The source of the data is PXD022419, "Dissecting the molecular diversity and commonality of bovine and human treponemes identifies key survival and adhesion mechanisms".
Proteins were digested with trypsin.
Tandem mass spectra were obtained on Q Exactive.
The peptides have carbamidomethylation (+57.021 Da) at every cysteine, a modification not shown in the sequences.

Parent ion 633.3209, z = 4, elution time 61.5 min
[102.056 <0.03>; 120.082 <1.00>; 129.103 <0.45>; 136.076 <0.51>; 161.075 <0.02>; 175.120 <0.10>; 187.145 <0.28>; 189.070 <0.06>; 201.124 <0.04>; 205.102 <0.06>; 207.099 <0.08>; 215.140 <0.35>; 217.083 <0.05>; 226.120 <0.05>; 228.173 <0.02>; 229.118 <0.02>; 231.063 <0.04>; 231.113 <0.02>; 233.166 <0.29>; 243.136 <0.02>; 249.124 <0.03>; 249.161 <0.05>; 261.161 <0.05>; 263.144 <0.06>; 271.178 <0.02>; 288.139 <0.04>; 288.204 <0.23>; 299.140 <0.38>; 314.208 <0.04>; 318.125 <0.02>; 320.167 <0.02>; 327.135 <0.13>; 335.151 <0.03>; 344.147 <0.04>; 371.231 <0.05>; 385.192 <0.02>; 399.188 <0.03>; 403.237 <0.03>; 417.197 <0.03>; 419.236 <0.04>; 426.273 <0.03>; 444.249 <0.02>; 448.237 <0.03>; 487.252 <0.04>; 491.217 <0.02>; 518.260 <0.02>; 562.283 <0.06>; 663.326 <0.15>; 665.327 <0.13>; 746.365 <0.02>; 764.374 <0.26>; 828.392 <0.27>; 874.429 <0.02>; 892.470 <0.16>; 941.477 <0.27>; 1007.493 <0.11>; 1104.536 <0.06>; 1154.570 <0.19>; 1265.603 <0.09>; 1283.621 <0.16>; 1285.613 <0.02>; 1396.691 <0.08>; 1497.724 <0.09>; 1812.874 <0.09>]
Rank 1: FLDDVKSEVTIEFDKTTNLCR
Conf.: 0.99
Could also be: n/a
Elemental formula: C110H176N28O38S
Calculated monoisotopic mass: 2529.2421 Da
Mass error: +4.9 ppm
Explained intensity: 55%
Cleavages seen: 15 of 20
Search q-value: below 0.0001
Precursor neutral mass: 2529.254 Da
Residues whose order the peaks leave open: F1-L2, V5-K6, S7-V9
Assigned peaks:
E immonium 102.056
F immonium 120.082
y1 175.120
int. TI-CO 187.145
int. VT 201.124
int. TI 215.140
int. SE 217.083
int. VK 228.173
int. LD 229.118
int. DD 231.063
a2 233.166
int. IE 243.136
b2 261.161
int. VTI 314.208
y2-NH3 318.125
y2 335.151
int. LDD 344.147
int. SEVT 417.197
int. VKSE 444.249
y3 448.237
b4 491.217
y4 562.283
y5 663.326
y6-H2O 746.365
y6 764.374
y7 892.470
y8 1007.493
y9 1154.570
y10-H2O 1265.603
y10 1283.621
y11 1396.691
y12 1497.724
y15 1812.874
Likely also present: YYIYFDDLR (2+, m/z 634.31): y2 288.204, b2 327.135, y4 518.260, y5 665.327, y6 828.392, y7 941.477, y8 1104.536